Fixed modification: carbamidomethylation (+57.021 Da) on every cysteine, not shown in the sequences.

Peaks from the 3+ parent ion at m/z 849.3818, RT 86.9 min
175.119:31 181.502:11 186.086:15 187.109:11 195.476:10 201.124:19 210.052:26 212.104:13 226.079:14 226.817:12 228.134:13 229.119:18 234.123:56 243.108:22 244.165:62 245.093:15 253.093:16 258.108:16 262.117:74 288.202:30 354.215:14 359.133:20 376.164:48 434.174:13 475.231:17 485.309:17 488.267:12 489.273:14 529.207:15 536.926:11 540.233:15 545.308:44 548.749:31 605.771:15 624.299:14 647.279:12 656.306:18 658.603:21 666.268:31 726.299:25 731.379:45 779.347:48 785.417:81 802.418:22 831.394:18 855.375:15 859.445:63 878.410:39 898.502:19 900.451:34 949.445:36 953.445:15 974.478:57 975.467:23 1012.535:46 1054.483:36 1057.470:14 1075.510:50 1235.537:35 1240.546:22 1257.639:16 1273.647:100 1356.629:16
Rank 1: FEHDHIVAM[Oxidation]NTCTN[Deamidated]GAWGAEIR (very high)
PTMs: oxidation on M9 and deamidation on N14; Molecular formula: C108H160N32O36S2; Theoretical neutral mass: 2545.1114 Da; Intensity explained: 38%; Cleavages seen: 16 of 21; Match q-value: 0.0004; From protein: Probable galaptin lec-8 (lec-8, Q09610); Protein's organism: Caenorhabditis elegans; Neutral mass: 2545.124 Da; Residues the ladder does not order: F1-D4, G18-E20
Peaks accounted for:
- y1+ +R, 175.119
- y2+ +I, 288.202
- y5+ +GAE, 545.308
- y6+ +W, 731.379
- y7+ +A, 802.418
- y8+ +G, 859.445
- y9+ +N[Deamidated], 974.478
- y10+ +T, 1075.510
- y11+ +C, 1235.537
- b4+, 529.207
- b5+ +H, 666.268
- b6+ +I, 779.347
- b7+ +V, 878.410
- b8+ +A, 949.445
- b8++, 475.231
- b9++ +M[Oxidation], 548.749
- b10++ +N, 605.771
- b11++ +T, 656.306
- b11-H2O++, 647.279
- int. GAE, 258.108
- int. AM[Oxidation]NT, 434.174

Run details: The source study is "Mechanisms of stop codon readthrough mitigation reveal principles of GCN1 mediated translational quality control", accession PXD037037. The study's record names Caenorhabditis elegans and Homo sapiens. The protease here was trypsin. Setup: Q Exactive HF, HCD.